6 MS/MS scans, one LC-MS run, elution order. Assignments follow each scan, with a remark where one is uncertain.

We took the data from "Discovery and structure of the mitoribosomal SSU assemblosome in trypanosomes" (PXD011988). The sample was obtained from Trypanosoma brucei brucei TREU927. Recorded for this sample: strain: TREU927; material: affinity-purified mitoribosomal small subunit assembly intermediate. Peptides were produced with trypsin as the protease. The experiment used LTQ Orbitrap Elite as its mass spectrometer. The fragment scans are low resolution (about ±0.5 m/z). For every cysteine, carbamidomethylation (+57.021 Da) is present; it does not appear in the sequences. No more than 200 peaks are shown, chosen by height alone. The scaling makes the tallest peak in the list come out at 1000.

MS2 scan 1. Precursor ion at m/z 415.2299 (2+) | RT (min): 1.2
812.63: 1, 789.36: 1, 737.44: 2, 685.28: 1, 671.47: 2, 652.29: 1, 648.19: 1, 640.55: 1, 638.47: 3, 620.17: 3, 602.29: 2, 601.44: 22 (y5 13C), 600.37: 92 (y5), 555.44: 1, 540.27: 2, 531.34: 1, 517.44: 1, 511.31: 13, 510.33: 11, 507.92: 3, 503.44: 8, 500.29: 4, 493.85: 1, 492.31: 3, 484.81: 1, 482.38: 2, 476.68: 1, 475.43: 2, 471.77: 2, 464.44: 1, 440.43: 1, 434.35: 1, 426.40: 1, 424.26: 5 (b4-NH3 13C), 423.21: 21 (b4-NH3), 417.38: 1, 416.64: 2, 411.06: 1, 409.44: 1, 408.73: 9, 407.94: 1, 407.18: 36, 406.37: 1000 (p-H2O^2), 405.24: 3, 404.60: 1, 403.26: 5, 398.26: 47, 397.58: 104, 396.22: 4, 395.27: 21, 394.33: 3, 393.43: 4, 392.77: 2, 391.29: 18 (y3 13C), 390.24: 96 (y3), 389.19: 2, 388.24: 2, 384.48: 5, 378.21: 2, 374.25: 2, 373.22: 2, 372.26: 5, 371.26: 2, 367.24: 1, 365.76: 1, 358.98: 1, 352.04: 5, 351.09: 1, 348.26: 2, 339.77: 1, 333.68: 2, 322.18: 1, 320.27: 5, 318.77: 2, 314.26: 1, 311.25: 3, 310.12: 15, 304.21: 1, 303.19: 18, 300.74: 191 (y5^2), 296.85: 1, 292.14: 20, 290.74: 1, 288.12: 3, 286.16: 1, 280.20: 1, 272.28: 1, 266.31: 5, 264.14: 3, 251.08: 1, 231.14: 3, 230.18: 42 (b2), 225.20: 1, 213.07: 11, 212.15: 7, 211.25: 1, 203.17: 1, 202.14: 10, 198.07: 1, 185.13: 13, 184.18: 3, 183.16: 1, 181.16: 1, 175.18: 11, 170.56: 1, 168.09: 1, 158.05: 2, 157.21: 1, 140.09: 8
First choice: QTPLSQR
Confidence: 75%
Competing matches: -

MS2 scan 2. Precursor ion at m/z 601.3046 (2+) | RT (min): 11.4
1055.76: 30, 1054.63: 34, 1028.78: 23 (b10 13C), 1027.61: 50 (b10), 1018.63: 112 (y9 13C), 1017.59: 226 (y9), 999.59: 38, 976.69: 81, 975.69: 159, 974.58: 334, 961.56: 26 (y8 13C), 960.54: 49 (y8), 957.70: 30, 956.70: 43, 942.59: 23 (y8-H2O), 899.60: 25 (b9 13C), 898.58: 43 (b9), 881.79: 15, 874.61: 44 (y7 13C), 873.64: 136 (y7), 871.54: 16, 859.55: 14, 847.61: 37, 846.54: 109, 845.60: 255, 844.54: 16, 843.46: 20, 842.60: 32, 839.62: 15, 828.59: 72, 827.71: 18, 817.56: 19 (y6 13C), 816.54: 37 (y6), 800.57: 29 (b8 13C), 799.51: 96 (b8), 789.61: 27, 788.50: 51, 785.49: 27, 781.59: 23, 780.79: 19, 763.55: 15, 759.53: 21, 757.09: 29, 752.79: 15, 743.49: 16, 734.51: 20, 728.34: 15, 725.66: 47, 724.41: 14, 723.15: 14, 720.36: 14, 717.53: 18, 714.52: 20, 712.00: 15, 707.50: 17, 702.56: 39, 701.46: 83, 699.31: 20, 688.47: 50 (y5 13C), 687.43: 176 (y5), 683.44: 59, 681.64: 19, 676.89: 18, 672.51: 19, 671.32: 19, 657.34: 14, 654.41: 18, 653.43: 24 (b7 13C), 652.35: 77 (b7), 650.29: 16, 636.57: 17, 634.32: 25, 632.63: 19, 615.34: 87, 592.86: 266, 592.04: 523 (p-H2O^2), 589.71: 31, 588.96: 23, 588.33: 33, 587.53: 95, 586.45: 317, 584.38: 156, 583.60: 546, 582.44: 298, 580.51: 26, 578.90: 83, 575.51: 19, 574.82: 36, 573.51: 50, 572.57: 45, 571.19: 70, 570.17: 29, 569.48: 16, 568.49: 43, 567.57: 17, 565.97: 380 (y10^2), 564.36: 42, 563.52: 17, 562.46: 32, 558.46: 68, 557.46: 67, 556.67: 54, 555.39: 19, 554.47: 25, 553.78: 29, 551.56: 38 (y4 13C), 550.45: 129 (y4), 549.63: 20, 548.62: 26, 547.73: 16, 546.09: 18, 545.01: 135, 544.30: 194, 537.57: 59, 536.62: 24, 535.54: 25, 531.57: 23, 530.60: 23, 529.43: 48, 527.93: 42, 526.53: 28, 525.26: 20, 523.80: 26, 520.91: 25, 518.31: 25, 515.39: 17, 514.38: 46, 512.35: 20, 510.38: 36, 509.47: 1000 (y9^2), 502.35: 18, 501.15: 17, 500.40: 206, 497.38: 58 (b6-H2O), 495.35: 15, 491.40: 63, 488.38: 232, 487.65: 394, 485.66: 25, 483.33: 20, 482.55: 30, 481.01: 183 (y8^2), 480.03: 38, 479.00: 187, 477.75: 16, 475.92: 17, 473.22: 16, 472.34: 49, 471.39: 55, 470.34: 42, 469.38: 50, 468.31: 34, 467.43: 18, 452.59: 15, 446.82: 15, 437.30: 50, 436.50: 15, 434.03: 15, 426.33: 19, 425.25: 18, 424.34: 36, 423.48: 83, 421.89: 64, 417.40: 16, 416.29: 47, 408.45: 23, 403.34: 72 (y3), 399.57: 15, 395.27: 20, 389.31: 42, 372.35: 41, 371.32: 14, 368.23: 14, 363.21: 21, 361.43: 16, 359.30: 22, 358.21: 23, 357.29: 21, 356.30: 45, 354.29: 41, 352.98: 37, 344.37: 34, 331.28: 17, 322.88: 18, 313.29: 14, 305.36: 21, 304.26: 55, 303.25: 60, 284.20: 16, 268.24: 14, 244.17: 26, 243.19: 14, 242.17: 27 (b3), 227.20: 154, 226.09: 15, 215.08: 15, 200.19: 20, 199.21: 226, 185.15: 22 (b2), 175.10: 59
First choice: ALGSGEHFVER
Confidence: 90%
Competing matches: -
Monoisotopic mass: 1200.5887 Da; Bonds covered: 10 of 10; From protein: TRUD domain-containing protein (TB927.1.1600, Q4GZ59)

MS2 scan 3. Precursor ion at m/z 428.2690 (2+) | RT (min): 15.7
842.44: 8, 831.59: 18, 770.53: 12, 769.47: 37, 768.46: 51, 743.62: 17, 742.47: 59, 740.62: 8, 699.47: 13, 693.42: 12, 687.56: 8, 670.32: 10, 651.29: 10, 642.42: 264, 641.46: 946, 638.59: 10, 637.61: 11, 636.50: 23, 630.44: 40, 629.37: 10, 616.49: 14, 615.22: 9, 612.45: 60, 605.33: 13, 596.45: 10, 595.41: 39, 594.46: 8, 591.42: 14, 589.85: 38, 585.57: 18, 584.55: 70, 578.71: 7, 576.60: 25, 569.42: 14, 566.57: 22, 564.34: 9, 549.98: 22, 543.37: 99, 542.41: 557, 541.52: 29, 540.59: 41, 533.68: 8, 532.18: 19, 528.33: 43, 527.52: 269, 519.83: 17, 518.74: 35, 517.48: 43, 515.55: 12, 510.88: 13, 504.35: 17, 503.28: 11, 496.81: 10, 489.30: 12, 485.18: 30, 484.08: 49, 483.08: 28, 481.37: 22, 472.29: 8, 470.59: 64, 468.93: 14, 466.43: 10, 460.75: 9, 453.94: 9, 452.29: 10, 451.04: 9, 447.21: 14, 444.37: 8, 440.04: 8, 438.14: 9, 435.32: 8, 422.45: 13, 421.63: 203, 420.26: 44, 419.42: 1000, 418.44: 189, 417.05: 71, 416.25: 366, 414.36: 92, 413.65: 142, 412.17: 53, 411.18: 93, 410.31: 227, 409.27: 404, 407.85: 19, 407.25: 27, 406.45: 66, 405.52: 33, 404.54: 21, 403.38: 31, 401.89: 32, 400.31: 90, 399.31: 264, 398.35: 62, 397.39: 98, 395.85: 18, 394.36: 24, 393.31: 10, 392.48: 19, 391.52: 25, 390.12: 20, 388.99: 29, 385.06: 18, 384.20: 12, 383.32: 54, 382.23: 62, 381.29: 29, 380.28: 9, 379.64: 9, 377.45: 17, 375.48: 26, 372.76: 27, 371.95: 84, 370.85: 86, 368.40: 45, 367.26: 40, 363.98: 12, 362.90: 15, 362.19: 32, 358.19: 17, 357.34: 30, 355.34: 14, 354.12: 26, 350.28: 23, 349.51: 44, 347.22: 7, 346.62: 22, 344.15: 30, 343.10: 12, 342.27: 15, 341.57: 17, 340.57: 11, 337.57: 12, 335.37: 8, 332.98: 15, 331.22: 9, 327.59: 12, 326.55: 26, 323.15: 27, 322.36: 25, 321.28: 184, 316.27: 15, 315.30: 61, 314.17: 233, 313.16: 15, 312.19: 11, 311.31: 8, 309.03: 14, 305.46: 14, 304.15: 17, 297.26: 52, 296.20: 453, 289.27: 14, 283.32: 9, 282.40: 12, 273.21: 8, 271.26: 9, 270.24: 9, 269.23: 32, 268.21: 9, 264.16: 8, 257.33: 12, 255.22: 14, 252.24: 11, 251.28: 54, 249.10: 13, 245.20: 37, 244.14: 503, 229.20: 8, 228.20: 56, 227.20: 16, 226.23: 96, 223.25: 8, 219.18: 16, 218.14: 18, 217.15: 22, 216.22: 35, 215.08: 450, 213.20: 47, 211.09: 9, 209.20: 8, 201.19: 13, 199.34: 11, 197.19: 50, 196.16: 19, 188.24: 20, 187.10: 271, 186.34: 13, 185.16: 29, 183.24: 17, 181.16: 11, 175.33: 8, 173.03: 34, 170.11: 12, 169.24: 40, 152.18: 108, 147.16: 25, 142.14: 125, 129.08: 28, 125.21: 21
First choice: not identified

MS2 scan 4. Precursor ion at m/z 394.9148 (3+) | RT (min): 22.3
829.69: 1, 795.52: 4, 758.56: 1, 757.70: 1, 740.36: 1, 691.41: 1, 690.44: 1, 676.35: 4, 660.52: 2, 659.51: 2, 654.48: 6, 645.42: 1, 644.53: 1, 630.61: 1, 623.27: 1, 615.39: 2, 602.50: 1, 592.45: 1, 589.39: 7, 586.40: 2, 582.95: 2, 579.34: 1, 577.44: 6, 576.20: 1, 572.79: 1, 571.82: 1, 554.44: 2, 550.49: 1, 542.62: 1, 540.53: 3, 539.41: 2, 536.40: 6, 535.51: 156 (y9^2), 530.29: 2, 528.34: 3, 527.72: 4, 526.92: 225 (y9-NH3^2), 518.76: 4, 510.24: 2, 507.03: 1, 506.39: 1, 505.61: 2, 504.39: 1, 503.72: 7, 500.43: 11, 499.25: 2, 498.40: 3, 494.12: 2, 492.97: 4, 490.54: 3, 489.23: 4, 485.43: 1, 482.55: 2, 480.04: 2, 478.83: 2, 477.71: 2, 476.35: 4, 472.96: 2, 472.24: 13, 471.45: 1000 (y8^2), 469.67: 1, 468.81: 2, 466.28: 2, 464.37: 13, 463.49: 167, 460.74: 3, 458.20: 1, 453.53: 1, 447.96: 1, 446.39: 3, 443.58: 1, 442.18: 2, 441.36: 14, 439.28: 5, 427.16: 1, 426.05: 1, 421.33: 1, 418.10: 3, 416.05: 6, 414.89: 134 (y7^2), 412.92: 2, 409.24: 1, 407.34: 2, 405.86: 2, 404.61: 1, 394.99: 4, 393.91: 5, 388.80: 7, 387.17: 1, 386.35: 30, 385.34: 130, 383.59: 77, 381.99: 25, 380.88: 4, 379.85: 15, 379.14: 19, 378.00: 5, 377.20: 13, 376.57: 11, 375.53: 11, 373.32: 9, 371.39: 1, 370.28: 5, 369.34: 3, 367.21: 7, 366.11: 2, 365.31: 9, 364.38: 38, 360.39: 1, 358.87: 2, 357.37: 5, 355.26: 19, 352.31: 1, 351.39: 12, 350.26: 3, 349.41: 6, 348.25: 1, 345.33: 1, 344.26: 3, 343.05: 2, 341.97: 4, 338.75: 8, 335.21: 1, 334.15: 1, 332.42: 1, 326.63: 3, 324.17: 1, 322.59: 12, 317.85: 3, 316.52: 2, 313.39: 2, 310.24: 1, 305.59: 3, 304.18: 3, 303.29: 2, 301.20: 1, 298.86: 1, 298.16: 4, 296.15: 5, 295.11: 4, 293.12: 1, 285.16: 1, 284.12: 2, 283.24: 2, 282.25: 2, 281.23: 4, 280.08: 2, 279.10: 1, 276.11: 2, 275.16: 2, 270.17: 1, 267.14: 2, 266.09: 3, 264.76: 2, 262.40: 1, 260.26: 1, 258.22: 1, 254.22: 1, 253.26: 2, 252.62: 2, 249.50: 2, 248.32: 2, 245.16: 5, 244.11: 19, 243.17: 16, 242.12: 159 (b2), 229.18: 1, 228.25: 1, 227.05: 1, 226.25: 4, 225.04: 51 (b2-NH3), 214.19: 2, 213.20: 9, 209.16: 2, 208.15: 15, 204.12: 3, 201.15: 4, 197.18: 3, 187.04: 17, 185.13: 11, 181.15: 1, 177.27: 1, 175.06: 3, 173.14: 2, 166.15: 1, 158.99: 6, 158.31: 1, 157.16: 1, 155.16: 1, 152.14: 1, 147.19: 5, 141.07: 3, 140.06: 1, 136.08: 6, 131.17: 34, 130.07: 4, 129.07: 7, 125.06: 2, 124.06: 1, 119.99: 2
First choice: LQIALNNLRK
Confidence: 95%
Competing matches: -
Monoisotopic mass: 1181.7244 Da; Bonds covered: 3 of 9; From protein: Uncharacterized protein (Tb11.02.3230, Q385L5)

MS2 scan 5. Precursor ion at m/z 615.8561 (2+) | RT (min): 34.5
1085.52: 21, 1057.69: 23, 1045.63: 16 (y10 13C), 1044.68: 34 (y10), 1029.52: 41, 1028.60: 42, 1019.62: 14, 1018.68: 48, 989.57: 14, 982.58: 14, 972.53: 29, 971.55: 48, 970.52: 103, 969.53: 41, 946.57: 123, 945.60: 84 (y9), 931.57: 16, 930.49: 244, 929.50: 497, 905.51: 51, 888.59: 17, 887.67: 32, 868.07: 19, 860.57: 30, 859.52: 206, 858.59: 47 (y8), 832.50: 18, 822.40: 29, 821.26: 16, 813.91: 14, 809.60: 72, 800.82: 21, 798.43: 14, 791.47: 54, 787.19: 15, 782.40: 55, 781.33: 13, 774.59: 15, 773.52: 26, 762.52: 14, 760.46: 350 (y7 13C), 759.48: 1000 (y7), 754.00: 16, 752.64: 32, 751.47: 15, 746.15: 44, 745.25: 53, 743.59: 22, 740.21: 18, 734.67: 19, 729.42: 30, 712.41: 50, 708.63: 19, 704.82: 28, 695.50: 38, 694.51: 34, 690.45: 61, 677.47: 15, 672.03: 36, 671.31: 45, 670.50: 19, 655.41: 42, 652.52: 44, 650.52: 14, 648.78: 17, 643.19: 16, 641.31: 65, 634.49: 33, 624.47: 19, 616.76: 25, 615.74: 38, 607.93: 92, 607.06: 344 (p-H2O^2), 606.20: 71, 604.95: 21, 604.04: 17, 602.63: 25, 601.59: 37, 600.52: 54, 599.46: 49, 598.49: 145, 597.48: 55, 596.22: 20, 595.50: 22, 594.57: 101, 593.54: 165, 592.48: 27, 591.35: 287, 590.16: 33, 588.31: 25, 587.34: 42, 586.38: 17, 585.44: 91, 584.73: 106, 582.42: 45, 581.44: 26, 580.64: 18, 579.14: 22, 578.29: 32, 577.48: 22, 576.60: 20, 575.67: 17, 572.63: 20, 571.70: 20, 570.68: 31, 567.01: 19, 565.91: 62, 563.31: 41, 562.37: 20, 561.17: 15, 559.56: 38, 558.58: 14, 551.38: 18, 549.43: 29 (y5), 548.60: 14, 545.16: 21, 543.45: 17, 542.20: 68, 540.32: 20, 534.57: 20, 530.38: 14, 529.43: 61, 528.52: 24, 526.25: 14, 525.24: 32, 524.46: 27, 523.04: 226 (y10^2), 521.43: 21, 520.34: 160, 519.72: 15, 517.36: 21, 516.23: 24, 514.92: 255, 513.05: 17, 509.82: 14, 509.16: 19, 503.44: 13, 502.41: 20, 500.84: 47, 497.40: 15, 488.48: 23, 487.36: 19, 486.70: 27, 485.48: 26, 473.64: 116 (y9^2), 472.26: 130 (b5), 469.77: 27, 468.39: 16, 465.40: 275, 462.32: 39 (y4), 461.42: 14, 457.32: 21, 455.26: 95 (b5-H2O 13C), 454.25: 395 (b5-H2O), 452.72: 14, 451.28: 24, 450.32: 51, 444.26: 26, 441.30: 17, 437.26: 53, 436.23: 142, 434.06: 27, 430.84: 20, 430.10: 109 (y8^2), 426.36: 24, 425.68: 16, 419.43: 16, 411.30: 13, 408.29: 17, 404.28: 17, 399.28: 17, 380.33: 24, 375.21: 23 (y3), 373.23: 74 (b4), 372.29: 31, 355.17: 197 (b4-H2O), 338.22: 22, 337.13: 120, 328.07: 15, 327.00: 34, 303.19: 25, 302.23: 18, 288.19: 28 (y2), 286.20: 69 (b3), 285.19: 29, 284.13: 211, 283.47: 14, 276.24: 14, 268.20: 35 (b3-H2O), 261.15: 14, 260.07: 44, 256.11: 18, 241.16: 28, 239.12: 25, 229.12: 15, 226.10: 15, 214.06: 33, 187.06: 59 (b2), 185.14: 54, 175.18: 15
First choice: SVVSVPLSSSLR
Confidence: 95%
Competing matches: -
Monoisotopic mass: 1229.6980 Da; Bonds covered: 8 of 11

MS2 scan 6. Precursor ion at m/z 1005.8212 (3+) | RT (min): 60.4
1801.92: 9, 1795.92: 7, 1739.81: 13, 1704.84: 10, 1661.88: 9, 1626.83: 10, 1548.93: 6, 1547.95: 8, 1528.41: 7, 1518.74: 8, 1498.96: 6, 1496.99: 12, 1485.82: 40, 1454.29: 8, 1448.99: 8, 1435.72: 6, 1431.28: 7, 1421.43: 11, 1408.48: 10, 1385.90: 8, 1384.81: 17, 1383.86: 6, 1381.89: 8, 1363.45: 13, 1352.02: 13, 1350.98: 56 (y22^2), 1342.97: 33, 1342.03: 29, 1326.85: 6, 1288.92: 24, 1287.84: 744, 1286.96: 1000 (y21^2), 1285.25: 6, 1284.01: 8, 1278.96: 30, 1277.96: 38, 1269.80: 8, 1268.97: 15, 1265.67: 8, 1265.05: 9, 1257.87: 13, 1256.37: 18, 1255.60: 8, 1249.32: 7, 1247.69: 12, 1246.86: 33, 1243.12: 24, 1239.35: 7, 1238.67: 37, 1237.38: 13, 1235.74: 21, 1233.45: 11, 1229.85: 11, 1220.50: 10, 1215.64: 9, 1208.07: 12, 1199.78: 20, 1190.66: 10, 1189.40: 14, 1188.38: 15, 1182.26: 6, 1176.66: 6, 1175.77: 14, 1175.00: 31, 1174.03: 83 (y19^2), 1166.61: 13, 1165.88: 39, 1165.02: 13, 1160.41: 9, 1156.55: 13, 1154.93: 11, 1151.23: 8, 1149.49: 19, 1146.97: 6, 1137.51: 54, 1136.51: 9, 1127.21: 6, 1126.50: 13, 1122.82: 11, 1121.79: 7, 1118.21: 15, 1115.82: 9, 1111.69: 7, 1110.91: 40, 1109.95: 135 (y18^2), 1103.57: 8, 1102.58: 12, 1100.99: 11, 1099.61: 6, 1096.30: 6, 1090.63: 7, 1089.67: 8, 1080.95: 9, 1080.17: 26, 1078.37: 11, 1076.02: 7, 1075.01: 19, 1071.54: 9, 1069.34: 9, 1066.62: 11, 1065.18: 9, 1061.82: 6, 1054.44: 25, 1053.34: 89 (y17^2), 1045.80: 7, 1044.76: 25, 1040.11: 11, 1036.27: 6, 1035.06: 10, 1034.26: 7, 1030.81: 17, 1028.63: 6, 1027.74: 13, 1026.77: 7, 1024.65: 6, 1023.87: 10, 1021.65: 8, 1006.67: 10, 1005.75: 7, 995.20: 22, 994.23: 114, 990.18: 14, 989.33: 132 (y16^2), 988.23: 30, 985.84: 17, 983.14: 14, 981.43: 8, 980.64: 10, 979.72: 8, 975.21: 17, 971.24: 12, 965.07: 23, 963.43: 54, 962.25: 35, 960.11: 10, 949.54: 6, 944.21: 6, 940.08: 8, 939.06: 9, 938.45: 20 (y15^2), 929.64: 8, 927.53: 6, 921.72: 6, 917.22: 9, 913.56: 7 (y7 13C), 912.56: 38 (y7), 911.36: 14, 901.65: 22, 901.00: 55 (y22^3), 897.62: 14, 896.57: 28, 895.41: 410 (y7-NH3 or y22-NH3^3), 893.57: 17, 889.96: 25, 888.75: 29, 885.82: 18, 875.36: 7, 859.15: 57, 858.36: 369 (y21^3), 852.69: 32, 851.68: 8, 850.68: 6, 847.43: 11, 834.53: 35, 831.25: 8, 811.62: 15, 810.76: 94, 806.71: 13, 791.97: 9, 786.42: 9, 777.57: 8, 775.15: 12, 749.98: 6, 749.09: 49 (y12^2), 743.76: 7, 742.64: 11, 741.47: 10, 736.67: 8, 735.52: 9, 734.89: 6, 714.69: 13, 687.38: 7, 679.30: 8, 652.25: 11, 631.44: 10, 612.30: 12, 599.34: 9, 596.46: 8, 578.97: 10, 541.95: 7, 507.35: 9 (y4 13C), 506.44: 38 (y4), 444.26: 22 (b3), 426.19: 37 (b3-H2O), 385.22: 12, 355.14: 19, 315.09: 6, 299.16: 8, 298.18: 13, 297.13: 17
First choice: EWQPEQLQTTYDAIREDKYDAFIR
Confidence: 99%
Competing matches: -
Monoisotopic mass: 3014.4410 Da; Bonds covered: 10 of 23; From protein: Large ribosomal subunit protein uL3m (Tb03.5L5.850, Q580R4)